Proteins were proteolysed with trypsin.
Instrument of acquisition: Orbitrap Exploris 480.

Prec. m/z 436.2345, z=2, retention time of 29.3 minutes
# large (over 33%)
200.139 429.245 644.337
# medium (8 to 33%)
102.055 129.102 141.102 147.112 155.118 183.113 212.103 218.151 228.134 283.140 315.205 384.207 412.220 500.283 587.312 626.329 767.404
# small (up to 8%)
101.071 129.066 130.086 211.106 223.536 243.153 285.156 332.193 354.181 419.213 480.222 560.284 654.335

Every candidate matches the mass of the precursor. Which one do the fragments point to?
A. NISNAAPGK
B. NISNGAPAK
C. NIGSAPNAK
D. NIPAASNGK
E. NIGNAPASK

Final answer: C, NIGSAPNAK.

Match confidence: 99%
Assignments:
- y1-H2O, 129.102
- y1-NH3, 130.086
- y1, 147.112
- a2, 200.139
- b2-NH3, 211.106
- internal PN, 212.103
- y2, 218.151
- b2, 228.134
- internal APN, 283.140
- b3, 285.156
- y3, 332.193
- b4-H2O, 354.181
- y4-NH3, 412.220
- y4, 429.245
- y5, 500.283
- y6, 587.312
- y7-H2O, 626.329
- y7, 644.337